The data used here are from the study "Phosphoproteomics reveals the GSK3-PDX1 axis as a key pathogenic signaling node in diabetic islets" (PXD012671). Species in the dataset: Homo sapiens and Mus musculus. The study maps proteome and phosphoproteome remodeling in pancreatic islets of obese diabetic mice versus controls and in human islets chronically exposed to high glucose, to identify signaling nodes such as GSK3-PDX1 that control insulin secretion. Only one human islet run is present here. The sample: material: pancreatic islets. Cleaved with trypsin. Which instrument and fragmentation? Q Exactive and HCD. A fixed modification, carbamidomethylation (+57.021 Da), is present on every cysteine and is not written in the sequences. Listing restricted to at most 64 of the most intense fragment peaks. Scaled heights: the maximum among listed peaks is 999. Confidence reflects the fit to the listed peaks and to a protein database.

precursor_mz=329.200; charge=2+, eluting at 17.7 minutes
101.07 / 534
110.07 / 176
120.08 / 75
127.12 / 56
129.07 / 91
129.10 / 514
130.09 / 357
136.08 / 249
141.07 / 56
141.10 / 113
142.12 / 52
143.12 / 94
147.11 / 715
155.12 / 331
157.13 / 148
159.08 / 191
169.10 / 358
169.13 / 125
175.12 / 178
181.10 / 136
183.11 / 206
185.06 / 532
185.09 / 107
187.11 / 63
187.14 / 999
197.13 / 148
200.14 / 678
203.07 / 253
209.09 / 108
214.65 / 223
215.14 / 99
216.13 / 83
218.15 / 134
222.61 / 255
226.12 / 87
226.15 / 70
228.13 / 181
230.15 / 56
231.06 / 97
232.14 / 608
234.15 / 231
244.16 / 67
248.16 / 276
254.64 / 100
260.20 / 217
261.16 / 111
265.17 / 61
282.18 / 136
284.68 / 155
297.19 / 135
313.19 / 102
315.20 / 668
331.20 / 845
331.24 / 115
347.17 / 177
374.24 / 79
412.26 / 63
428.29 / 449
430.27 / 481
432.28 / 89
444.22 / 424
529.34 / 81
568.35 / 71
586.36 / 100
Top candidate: AGTLPAK 0.99
Chemical formula: C29H52N8O9
Matched intensity: 35%
Backbone bonds with an ion: 6 of 6
Protein's organism: Homo sapiens
Order not shown by the fragments: none
Labelled peaks:
147.11  y1
218.15  y2
315.20  y3
428.29  y4
214.65  y4++
529.34  y5
265.17  y5++
586.36  y6
129.07  b2
129.10  y1-H2O
130.09  y1-NH3
200.14  y2-H2O
297.19  y3-H2O
568.35  y6-H2O
284.68  y6-H2O++
101.07  a2
282.18  internal-LPA